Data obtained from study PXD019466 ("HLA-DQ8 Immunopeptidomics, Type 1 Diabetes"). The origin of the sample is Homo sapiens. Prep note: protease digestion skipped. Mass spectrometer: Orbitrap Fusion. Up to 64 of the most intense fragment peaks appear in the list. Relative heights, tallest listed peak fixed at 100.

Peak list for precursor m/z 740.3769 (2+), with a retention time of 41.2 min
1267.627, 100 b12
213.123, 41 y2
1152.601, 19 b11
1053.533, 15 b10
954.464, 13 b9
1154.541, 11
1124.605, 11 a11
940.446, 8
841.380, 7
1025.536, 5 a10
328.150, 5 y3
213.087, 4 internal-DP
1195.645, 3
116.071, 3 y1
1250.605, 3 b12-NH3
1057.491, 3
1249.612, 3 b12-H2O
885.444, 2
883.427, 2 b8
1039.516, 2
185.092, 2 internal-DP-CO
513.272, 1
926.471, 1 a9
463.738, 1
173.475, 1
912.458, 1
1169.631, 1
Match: IPGDRESQAVVDPP
Assignment confidence: 0.90
Mods: none; Calculated monoisotopic mass: 1478.7365 Da; Mass error: +1.8 ppm; Bonds covered: 6 of 13; Taxon: Homo sapiens; Precursor neutral mass: 1478.739 Da